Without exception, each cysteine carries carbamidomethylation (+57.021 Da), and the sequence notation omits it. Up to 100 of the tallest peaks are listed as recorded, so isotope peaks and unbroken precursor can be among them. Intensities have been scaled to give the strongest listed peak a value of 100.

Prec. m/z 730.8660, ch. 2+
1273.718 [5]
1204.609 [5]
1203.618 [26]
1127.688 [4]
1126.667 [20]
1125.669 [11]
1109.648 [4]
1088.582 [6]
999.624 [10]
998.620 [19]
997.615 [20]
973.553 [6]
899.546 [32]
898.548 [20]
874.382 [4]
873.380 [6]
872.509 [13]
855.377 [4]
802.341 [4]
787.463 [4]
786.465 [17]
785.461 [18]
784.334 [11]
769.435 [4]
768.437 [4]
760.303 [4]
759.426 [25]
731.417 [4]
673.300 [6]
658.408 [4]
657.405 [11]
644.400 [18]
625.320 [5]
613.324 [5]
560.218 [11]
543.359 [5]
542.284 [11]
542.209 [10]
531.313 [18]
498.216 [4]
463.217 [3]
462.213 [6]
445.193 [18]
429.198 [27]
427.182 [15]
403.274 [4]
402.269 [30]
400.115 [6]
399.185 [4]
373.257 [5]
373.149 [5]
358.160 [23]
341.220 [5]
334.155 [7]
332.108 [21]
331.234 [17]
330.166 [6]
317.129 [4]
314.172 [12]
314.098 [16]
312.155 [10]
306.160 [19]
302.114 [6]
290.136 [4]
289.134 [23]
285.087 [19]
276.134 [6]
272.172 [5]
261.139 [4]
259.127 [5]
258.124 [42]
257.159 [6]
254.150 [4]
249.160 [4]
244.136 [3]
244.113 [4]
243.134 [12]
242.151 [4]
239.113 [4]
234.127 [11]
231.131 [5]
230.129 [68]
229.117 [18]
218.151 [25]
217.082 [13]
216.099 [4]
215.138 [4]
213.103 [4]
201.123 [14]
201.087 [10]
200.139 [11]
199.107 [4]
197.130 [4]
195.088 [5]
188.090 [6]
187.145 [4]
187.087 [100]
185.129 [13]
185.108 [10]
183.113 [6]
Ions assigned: 200.139 [y2-18] | 201.123 [y2-17] | 218.151 [y2] | 230.129 [a2] | 231.131 [a2 M+1] | 258.124 [b2] | 259.127 [b2 M+1] | 312.155 [internal DTI-18] | 314.098 [internal DDT-18] | 314.172 [internal LEA] | 330.166 [internal DTI] | 331.234 [y3] | 332.108 [internal DDT] | 358.160 [internal DLE] | 373.149 [b3] | 402.269 [y4] | 403.274 [y4 M+1] | 429.198 [internal DLEA] | 445.193 [internal DDTI] | 531.313 [y5] | 644.400 [y6] | 759.426 [y7] | 872.509 [y8] | 973.553 [y9] | 1088.582 [y10] | 1203.618 [y11]
Peptide: AWDDTIDLEALAK
Estimated probability: 0.99
Elemental formula: C65H101N15O23
Calculated mass: 1459.7195 Da
Share of listed intensity explained: 40%
Bonds covered: 10 of 12
Measured neutral mass: 1459.717 Da
Order taken from the database: A1-W2, A12-K13

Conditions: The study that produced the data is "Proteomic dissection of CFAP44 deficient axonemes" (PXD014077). Derived from Leishmania mexicana MHOM/GT/2001/U1103. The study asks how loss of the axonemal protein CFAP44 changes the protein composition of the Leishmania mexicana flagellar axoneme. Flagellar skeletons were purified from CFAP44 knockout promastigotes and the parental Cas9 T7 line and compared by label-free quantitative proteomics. Conditions of this sample: strain: MHOM/GT/2001/U1103 Cas9 T7; material: flagellar skeletons (axonemes) of promastigotes; genotype: parental (Cas9 T7); extract: detergent- and salt-insoluble flagellar skeleton fraction. The enzyme used for digestion was trypsin. How were the spectra acquired? On Q Exactive, using HCD.